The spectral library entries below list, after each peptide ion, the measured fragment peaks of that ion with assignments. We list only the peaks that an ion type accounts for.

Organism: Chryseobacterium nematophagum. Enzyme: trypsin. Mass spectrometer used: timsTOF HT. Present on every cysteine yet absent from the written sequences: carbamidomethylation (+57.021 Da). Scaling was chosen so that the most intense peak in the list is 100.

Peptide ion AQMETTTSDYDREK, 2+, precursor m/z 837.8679
1674.73/100 p
1475.63/8 y12
1114.50/3 y9
710.35/2 y5
912.41/2 y7
1603.69/2 y13
1344.59/2 y11
1013.46/2 y8
460.18/1 b4
1215.55/1 y10
Probability: 99%

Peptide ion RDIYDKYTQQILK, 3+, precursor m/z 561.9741
1683.91/100 p
663.31/63 b5
730.45/37 y6
548.29/32 b4
893.51/18 y7
791.40/18 b6
936.47/15 b7-18
629.40/13 y5
712.86/12 b11^2+
520.29/10 a4
656.82/8 b10^2+ iso1
1166.56/8 b9-17
385.22/8 b3
656.32/7 b10^2+
528.26/7 b8^2+
357.23/6 a3
Probability: 99%

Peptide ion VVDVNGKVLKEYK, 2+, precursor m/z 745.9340
1490.86/100 p
1292.72/26 y11
1177.69/11 y10
779.46/9 y6
314.17/7 b3
1078.63/7 y9
310.17/5 y2
672.88/4 b12^2+
964.58/4 y8
589.35/3 y10^2+
439.22/3 y3
696.40/3 y12^2+
1181.68/3 b11
736.92/3 p-18^2+
811.47/2 b8
567.32/2 y4
1275.70/2 y11-17
946.58/2 y8-18
549.30/2 y4-18
638.35/2 y11-17^2+
680.40/2 y5
712.40/1 b7
663.88/1 b12-18^2+
Probability: 99%

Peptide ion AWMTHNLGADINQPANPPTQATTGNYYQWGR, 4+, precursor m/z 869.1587
1452.67/100 b13
2021.95/98 y18
1097.48/94 b10
1739.82/88 y15
2003.92/56 y18-18
1043.47/55 y8
1210.57/52 b11
986.45/31 y7
546.28/31 y4
982.46/29 b9
1144.51/26 y9
1182.57/22 a11
854.39/21 b7
1245.55/20 y10
549.25/19 b10^2+
911.41/18 b8
1835.85/17 y16-18
662.81/17 b12^2+
418.22/15 y3
495.26/15 PPTQA internal
1316.60/14 y11
2603.20/14 y24-17
597.27/13 b11-17^2+
927.43/12 y16^2+
Probability: 99%

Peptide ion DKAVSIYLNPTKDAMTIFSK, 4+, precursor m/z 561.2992
1238.64/100 y11
1352.69/71 y12
912.45/58 y8
777.41/51 b7
1334.67/49 y12-18
1465.77/37 y13
381.22/34 y3
1628.84/33 y14
595.34/28 y5
1141.59/26 y10
667.84/23 y12-18^2+
501.27/22 b5
614.35/22 b6
1220.64/21 y11-18
749.42/19 a7
797.43/19 y7
483.26/18 b5-18
890.49/17 b8
759.40/16 b7-18
381.21/15 y10^3+
1039.54/14 b19-18^2+
733.39/12 y13^2+
327.20/12 PTK internal
494.30/11 y4
513.26/10 PTKDA internal
442.23/10 PTKD internal
413.55/10 y11^3+
Probability: 99%